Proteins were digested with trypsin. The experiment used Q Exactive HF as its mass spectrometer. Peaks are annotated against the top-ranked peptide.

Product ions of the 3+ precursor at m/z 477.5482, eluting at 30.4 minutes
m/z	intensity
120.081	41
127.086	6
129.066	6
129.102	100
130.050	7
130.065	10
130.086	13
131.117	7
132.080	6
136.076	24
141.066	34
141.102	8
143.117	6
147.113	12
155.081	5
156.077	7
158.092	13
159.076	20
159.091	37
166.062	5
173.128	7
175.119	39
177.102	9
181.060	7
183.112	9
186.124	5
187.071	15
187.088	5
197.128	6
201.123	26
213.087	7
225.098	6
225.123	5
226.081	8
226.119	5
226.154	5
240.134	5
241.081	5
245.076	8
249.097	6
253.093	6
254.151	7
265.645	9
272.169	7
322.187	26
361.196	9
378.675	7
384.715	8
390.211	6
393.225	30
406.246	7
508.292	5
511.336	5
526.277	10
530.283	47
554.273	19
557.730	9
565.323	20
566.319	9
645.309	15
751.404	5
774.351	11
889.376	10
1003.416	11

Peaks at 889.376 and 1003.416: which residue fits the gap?
The gap amounts to 114.040; the matching residue is asparagine (N) at residue mass 114.043.

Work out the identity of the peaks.
175.119 y1 +R, 322.187 y2 +F, 393.225 y3 +A, 530.283 y4 +H, 265.645 y4++, 645.309 y5 +D, 774.351 y6 +E, 889.376 y7 +D, 1003.416 y8 +N, 187.071 b2 +AD, 158.092 y1-NH3, 378.675 y6-H2O++, 557.730 y9-NH3++, 159.076 a2, 120.081 Imm-F

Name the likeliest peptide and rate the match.
ADLQNDEDHAFR
Confidence: near certain, 99%

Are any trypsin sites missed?
No.

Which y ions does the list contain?
y1, y2, y3, y4, y5, y6, y7 and y8.

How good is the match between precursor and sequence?
The calculated m/z equals 477.5480; accordingly, the error equals +0.4 ppm.